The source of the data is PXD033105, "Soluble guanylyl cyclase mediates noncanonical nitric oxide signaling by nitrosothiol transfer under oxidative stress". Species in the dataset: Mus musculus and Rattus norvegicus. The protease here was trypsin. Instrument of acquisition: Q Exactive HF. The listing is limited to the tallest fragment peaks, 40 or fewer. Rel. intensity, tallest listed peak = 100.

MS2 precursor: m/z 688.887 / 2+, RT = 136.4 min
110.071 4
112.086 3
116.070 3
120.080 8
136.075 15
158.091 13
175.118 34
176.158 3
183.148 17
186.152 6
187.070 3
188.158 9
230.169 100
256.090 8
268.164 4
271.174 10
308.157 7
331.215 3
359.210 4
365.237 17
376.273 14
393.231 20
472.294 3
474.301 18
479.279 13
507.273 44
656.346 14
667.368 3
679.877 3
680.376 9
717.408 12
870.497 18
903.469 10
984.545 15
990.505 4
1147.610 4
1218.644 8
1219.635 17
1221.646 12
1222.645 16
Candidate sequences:
1. [+229.1629]-YNPIGESVLR (99%)
Mods: a TMT 6/10/11-plex tag on the N-terminus
Chemical formula: C59[13C]4H102N15[15N]O18
Theoretical neutral mass: 1375.7663 Da
Explained intensity: 69%
Cleavages seen: 6 of 9
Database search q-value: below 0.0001
Neutral mass: 1375.759 Da
Order not shown by the fragments: P3-I4, G5-E6, V8-L9
Assignments:
* 175.118 = y1 +R
* 474.301 = y4 +SVL
* 870.497 = y8
* 984.545 = y9 +N
* 393.231 = b1 +[+229.1629]-Y
* 507.273 = b2 +N
* 717.408 = b4 +PI
* 903.469 = b6 +GE
* 990.505 = b7 +S
* 158.091 = y1-NH3
* 271.174 = y2-NH3
* 365.237 = a1
* 479.279 = a2
* 679.877 = precursor-H2O^2+
* 680.376 = precursor-NH3^2+
* 187.070 = internal-GE
* 268.164 = internal-PIG
* 112.086 = immonium R-NH3
* 136.075 = immonium Y
* 230.169 = cleaved tag